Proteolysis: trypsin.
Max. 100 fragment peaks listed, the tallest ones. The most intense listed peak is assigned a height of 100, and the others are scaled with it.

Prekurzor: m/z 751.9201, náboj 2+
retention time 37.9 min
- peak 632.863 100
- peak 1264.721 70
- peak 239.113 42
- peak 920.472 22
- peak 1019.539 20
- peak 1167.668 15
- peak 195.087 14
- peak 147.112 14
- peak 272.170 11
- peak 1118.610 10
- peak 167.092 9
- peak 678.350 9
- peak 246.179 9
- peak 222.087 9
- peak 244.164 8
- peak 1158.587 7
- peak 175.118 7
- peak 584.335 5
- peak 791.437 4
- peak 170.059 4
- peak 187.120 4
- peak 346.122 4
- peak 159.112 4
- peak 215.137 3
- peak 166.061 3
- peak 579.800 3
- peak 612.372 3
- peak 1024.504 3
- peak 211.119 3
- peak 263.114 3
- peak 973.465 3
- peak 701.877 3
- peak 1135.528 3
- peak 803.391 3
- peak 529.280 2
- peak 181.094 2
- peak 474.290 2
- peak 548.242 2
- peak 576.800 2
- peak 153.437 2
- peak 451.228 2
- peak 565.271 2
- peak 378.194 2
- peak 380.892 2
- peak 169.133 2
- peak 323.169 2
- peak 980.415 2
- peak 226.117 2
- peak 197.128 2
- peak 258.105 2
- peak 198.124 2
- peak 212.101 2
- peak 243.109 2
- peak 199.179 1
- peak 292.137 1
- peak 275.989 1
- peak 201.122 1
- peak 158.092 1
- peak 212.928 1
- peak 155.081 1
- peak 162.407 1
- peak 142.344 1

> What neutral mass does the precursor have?
Computed: 1501.826 Da. Method: (m/z − 1.00728) × 2.

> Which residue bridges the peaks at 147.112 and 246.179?
Gap 99.067: valine (V), residue mass 99.068.

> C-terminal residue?
Lysine [K].

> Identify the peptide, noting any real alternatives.
THPPQQNLIEVVK, probability 99%

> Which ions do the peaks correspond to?
632.863: y11++, 1264.721: y11+, 239.113: b2+, 1167.668: y10+, 147.112: y1+, 678.350: PPQQNL internal, 246.179: y2+, 1158.587: b10+, 584.335: y10++, 579.800: b10++, 211.119: a2+, 474.290: y4+, 451.228: PPQQ internal, 565.271: PPQQN internal, 323.169: PPQ internal, 226.117: PQ internal, 198.124: PQ-CO internal, 243.109: QN internal

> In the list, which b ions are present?
b2 and b10.

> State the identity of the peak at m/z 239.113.
The identity of the m/z 239.113 peak is b2+: the first 2 residues (TH), charge 1+.

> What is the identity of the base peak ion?
m/z 632.863 is labelled y11++, which refers to the last 11 residues (PPQQNLIEVVK), charge 2+.

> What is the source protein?
Sister-chromatid cohesion protein 3 (SCC3, O82265), residues 62 to 74.